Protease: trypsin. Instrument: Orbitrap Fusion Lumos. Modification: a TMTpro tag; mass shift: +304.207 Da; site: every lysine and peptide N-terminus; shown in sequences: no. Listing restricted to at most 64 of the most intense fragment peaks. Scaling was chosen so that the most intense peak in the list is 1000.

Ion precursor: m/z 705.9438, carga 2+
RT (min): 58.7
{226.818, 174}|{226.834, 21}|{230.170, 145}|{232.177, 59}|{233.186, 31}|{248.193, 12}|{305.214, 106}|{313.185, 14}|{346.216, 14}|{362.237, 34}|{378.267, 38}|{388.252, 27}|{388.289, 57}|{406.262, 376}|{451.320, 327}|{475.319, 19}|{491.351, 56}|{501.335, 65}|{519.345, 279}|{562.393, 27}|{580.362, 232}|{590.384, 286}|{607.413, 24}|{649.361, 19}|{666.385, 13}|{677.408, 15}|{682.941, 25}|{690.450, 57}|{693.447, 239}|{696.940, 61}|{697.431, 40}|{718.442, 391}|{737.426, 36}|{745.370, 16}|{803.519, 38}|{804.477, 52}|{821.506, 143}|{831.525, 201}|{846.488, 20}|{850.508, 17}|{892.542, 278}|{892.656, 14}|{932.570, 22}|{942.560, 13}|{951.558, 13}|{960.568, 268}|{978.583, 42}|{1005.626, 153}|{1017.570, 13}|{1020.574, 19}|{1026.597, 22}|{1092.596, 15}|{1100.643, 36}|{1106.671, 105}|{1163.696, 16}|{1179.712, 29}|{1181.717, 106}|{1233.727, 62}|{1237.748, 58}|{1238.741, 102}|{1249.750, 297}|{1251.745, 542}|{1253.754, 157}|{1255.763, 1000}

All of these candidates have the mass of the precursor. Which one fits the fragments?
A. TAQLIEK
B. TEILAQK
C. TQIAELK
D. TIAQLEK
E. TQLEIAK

D (TIAQLEK).

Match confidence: 99%
Peak identities: 305.21 = intact tag, 313.19 = internal IAQ, 378.27 = a1+, 406.26 = b1+, 451.32 = y1+, 491.35 = a2+, 501.34 = b2-H2O+, 519.35 = b2+, 562.39 = a3+, 580.36 = y2+, 590.38 = b3+, 690.45 = a4+, 693.45 = y3+, 696.94 = p-H2O++, 697.43 = p-NH3++, 718.44 = b4+, 804.48 = y4-NH3+, 821.51 = y4+, 831.53 = b5+, 892.54 = y5+, 932.57 = a6+, 942.56 = b6-H2O+, 960.57 = b6+, 1005.63 = y6+